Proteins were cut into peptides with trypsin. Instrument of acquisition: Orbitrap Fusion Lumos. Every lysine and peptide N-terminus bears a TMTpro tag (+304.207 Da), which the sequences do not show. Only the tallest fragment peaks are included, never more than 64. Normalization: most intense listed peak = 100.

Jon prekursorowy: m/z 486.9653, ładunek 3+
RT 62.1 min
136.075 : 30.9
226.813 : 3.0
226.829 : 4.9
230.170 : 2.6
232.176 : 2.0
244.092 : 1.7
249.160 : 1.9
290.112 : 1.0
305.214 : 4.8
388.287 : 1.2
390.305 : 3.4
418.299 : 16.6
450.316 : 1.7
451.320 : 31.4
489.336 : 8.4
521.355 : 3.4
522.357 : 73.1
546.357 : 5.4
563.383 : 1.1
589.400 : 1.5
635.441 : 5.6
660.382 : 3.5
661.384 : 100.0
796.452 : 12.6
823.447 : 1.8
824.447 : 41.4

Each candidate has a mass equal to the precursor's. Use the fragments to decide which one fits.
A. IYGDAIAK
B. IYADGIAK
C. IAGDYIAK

Choice C (IAGDYIAK).

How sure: 99%
Peak assignments: [(661.384, "b4+"), (522.357, "y2+"), (824.447, "b5+"), (451.320, "y1+"), (136.075, "Imm-Y"), (418.299, "b1+"), (796.452, "a5+"), (489.336, "b2+"), (635.441, "y3+"), (546.357, "b3+"), (305.214, "cleaved tag"), (390.305, "a1+"), (244.092, "internal AGD")]